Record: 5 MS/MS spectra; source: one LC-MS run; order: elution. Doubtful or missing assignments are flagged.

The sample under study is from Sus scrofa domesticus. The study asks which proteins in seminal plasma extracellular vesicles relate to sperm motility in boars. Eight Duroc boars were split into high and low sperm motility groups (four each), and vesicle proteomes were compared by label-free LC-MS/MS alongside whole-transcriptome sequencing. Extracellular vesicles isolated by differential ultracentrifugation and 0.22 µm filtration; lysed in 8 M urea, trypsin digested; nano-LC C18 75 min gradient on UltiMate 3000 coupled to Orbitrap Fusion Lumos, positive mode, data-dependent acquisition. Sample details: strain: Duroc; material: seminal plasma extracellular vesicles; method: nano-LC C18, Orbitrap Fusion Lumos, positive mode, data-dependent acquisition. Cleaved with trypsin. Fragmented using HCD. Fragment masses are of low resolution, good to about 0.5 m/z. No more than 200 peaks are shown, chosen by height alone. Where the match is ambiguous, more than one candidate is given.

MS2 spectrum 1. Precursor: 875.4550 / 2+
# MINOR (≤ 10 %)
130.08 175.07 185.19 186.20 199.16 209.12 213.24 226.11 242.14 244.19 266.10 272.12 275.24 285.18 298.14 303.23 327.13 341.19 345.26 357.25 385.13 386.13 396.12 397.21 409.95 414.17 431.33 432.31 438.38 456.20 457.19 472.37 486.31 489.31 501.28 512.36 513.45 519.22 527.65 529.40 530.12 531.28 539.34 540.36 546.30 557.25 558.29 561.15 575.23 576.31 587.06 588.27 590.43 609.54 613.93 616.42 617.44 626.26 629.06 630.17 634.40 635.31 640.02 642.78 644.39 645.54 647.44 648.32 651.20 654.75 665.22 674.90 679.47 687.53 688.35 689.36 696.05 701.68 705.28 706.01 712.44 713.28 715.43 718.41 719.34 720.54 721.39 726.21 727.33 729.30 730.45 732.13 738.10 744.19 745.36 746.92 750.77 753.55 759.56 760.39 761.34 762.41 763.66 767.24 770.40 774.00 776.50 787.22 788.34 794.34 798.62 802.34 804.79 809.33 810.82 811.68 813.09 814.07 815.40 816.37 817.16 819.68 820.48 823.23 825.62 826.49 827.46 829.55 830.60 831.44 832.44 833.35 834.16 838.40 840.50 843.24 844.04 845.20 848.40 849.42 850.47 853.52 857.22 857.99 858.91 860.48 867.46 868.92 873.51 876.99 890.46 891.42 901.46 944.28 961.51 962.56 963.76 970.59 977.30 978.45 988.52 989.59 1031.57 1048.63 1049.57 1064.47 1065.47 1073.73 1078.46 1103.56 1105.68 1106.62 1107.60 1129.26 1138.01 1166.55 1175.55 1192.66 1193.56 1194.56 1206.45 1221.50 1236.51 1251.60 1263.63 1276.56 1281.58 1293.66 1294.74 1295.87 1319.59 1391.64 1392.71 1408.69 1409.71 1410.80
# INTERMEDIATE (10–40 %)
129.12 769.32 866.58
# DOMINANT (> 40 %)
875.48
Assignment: VIKDTSGSISN(deam)TDRQK
Assignment confidence: fairly high, 95%
Theoretical neutral mass: 1748.8905 Da | Matched intensity: 37% | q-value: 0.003
Annotated peaks:
129.12,y1-H2O
185.19,a2
213.24,b2
275.24,y2
431.33,y3
432.31,y3+i
438.38,b4-H2O
456.20,b4
457.19,b4+i
539.34,b5-H2O
546.30,y4
616.42,a6
644.39,b6
645.54,b6+i
647.44,y5
648.32,y5+i
762.41,y6
769.32,y14(2+)
831.44,y7-H2O
849.42,y7
850.47,y7+i
866.58,precursor-H2O(2+)
901.46,b9
962.56,y8
970.59,b10-H2O
988.52,b10
989.59,b10+i
1031.57,y9-H2O
1049.57,y9
1103.56,b11
1106.62,y10
1107.60,y10+i
1193.56,y11
1194.56,y11+i
1294.74,y12
1295.87,y12+i
1319.59,b13
1409.71,y13
1410.80,y13+i

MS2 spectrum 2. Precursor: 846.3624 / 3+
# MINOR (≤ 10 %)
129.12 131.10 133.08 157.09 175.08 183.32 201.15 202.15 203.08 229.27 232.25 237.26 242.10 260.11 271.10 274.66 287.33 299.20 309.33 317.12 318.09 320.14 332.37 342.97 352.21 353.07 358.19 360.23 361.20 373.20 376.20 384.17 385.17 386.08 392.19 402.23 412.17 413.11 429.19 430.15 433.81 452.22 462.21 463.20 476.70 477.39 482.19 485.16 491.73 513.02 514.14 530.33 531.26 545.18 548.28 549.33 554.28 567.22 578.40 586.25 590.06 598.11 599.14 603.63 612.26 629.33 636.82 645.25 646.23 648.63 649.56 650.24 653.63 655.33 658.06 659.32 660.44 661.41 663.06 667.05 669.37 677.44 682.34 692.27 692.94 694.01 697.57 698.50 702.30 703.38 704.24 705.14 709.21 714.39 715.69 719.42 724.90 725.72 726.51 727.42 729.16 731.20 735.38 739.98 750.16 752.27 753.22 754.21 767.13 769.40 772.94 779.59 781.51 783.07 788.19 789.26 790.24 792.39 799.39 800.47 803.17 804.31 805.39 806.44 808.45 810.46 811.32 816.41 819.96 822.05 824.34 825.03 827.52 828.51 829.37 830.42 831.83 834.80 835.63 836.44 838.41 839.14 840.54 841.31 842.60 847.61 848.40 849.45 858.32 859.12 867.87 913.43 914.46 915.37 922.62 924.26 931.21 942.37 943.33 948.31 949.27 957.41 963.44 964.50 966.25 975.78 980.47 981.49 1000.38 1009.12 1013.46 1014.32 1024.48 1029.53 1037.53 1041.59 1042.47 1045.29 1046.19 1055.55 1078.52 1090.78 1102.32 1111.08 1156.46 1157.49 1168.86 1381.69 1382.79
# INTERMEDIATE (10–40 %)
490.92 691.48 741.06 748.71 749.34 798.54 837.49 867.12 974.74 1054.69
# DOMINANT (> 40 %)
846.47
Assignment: GGSDLC(cam)SQHVN(deam)GQTDNFGNC(cam)RGR
Assignment confidence: high, 98%
Theoretical neutral mass: 2536.0568 Da | Matched intensity: 40%
Annotated peaks:
175.08,y1
202.15,b3
274.66,y4(2+)
299.20,b4-H2O
317.12,b4
360.23,y6(2+)
402.23,a5
430.15,b5
490.92,y8(2+)
548.28,y4
691.48,y12(2+)
702.30,y6-NH3
703.38,y18(3+)
719.42,y6
739.98,y13-H2O(2+)
741.06,y19(3+)
748.71,y13(2+)
798.54,y14(2+)
808.45,y21(3+)
840.54,precursor-H2O(3+)
849.45,y7-NH3
867.12,y15(2+)
914.46,a9
931.21,y16(2+)
942.37,b9
943.33,b9+i
963.44,y8-NH3
964.50,y8-NH3+i
974.74,y17(2+)
980.47,y8
981.49,y8+i
1013.46,a10
1041.59,b10
1042.47,b10+i
1054.69,y18(2+)
1111.08,y19(2+)
1156.46,b11
1157.49,b11+i
1168.86,y20(2+)
1381.69,y12
1382.79,y12+i

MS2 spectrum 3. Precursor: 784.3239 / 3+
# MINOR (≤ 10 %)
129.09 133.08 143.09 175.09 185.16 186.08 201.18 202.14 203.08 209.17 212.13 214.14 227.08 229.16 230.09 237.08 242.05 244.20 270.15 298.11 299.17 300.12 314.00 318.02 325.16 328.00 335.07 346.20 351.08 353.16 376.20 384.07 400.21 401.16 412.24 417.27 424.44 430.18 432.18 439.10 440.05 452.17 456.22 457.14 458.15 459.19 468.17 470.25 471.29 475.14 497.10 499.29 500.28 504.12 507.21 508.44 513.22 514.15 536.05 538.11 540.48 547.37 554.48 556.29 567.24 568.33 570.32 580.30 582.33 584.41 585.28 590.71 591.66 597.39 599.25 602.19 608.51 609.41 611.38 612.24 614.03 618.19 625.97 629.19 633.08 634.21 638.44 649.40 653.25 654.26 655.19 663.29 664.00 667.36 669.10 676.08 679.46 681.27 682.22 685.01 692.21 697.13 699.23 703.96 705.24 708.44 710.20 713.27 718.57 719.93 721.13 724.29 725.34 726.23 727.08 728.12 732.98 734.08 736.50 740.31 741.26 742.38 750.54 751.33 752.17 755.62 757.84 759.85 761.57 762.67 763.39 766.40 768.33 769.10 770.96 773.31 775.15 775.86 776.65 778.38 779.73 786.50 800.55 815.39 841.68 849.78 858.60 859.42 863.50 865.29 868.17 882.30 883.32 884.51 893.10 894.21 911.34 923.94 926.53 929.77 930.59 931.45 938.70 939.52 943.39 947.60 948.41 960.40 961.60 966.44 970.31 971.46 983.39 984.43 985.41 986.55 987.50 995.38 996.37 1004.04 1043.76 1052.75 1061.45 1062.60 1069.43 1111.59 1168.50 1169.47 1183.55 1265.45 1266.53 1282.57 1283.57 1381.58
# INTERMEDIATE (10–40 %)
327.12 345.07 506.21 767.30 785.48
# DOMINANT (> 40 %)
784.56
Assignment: (fo)-GGSDLC(cam)SQHVNGQTDNFGNC(cam)R
Assignment confidence: fairly high, 85%
Theoretical neutral mass: 2349.9451 Da | Matched intensity: 25% | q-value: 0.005
Annotated peaks:
143.09,b2
175.09,y1
230.09,b3
327.12,b4-H2O or y5(2+)
335.07,y2
345.07,b4
458.15,b5
459.19,b5+i
506.21,y4
507.21,y4+i
618.19,b6
653.25,y5
654.26,y5+i
685.01,b13(2+)
705.24,b7
759.85,y13(2+)
767.30,y6
768.33,y6+i
849.78,b16(2+)
882.30,y7
883.32,y7+i
947.60,y16(2+)
970.31,b9
983.39,y8
984.43,y8+i
1004.04,y17(2+)
1061.45,y18(2+)
1069.43,b10
1168.50,y10
1169.47,y10+i
1183.55,b11
1282.57,y11
1283.57,y11+i
1381.58,y12

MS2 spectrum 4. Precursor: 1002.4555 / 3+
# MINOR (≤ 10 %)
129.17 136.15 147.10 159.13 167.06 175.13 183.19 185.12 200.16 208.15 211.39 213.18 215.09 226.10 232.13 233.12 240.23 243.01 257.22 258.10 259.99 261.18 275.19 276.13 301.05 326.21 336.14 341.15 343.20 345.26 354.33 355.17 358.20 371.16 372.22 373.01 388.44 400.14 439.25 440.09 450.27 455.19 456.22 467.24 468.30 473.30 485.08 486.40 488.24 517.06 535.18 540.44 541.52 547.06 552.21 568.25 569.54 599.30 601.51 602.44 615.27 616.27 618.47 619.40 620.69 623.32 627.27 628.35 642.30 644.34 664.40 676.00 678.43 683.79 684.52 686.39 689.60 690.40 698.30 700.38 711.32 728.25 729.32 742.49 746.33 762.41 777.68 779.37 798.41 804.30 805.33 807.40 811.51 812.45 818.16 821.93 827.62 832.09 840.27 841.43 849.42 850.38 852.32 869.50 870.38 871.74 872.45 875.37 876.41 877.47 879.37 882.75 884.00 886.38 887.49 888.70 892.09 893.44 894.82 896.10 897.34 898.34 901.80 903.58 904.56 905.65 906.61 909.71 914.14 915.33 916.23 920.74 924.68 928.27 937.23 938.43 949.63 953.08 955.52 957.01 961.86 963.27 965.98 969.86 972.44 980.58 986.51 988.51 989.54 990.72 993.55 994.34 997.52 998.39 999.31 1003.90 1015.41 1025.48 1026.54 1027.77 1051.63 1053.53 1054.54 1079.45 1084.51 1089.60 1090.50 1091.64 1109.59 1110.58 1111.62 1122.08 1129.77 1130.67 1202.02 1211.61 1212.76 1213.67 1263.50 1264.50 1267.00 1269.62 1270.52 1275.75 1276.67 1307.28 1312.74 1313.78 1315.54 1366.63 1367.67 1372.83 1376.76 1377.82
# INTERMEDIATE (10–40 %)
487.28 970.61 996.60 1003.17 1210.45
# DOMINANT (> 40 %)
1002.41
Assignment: EMDPIC(cam)GTNGKSYANPC(cam)IFC(cam)SEKLGR with an M+1 precursor
Assignment confidence: low, 45%
Other candidates: EMDPIC(cam)GTN(deam)GKSYANPC(cam)IFC(cam)SEKLGR (very low, 35%); EMDPIC(cam)GTNGKSYAN(deam)PC(cam)IFC(cam)SEKLGR (very low, 20%)
A deamidated peptide is hard to tell from a heavier isotope of the unmodified one.
Annotated peaks (best match):
136.15,immonium Y
175.13,y1
215.09,y2-NH3
232.13,y2
261.18,b2
345.26,y3
455.19,b4-H2O
473.30,y4
568.25,b5-H2O
683.79,y11(2+)
728.25,b6-H2O
746.33,b6
849.42,y7
850.38,y7+i
877.47,y23(3+)
886.38,b8-H2O
915.33,y24(3+)
1109.59,y9
1202.02,b21(2+)
1210.45,y21(2+)
1269.62,y10
1270.52,y10+i
1366.63,y11
1367.67,y11+i
1372.83,y24(2+)

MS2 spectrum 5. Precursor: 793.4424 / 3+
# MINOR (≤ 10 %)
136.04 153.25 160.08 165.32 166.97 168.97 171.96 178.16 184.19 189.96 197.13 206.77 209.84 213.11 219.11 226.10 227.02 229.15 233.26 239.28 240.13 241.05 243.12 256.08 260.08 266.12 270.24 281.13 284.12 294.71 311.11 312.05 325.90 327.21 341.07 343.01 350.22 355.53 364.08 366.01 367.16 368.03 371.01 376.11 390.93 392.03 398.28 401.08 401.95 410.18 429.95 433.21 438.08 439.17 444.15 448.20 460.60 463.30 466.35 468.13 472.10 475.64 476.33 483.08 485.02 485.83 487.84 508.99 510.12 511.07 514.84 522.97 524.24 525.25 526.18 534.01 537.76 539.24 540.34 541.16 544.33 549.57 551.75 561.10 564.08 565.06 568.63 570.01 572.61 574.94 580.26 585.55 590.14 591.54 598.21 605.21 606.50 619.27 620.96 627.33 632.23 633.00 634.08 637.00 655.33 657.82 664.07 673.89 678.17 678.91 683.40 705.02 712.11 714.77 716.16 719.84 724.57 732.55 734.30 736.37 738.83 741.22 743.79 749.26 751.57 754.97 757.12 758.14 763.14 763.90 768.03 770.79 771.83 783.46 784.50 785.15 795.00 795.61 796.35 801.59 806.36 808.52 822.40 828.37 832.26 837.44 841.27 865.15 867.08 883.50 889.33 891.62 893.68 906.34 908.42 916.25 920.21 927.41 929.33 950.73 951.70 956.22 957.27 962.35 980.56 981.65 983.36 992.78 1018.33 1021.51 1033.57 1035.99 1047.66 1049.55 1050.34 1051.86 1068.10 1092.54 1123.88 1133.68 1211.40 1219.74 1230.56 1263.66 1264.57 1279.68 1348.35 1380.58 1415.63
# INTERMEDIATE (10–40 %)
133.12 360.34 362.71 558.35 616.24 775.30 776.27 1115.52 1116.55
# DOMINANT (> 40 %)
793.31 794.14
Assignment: (fo)-AALNAVRLLVVDPETDERLQK
Assignment confidence: low, 40%
Annotated peaks:
284.12,b3
362.71,b7(2+)
398.28,b4
544.33,y4
558.35,y9(2+)
574.94,b11(2+)
837.44,b8
889.33,y7
1049.55,b10
1115.52,y9
1230.56,y10
1263.66,b12
1264.57,b12+i